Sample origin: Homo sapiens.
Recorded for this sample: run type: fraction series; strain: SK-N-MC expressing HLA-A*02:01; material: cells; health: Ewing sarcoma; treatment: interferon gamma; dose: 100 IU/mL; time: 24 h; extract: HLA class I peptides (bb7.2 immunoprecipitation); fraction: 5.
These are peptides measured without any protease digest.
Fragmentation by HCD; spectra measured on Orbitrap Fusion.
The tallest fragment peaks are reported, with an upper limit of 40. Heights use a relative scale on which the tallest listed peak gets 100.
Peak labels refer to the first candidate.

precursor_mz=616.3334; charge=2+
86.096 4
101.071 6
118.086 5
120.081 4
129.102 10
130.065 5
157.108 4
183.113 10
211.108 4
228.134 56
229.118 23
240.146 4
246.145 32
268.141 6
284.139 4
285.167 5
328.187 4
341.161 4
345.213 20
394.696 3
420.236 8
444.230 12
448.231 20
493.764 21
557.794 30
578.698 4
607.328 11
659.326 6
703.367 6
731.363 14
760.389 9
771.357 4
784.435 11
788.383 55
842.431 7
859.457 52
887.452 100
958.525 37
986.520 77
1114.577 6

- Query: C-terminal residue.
  Valine, written V.

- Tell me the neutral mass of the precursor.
  1230.652 Da, from (m/z − 1.00728) × 2.

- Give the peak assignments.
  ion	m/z
y1 +V	118.09
y2 +Q	246.15
y3 +V	345.21
y7	784.44
b2 +RQ	285.17
b3 +Y	448.23
b5 +PW	731.36
b6 +G	788.38
b6++	394.70
b7 +V	887.45
b7++	444.23
b8 +V	986.52
b8++	493.76
b9 +Q	1114.58
b9++	557.79
y2-H2O	228.13
y2-NH3	229.12
y3-NH3	328.19
b2-NH3	268.14
b6-NH3	771.36
a3	420.24
a5	703.37
a6	760.39
a7	859.46
a8	958.53
precursor-H2O++	607.33
int. PW	284.14
int. PWG	341.16
immonium Q	101.07

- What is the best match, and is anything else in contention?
  1. RQYPWGVVQV, probability 99%

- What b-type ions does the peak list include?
  b2, b3, b5, b6, b7, b8 and b9.

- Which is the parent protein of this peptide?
  Septin-8 (SEPTIN8, Q92599), residues 256 to 265 (shared; other genes: 2).